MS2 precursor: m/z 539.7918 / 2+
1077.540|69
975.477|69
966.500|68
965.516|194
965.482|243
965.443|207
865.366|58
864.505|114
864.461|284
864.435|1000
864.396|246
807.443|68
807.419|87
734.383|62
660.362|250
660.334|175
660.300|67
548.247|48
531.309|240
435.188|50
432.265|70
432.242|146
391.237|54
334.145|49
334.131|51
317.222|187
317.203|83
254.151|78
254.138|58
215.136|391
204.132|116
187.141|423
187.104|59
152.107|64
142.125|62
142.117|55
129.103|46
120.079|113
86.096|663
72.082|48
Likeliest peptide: LTGFEVDLGK
Probability correct: 0.99
PTMs: none; Formula: C49H79N11O16; Calculated mass: 1077.5706 Da; Mass error: -1.5 ppm; Bonds covered: 8 of 9; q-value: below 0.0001; Taxon: Limosilactobacillus reuteri
Identified fragments:
imm(V) 72.082
imm(L/I) 86.096
imm(F) 120.079
y1-H2O 129.103
y2-NH3 187.104
a2 187.141
y2 204.132
b2 215.136
b3-H2O 254.151
y3 317.222
internal-GFE 334.131
y4 432.242
internal-TGFE 435.188
y5 531.309
y6 660.362
y7 807.419
y8 864.435
y9 965.482
y9 isotope 966.500

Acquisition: Recorded for this sample: organism: Lactobacillus reuteri; strain: ATCC 23272; material: cell pellet; time: 60 h growth; medium: MRS broth, anaerobic. Protein cleavage by trypsin. Mass spectrometer used: TripleTOF 5600.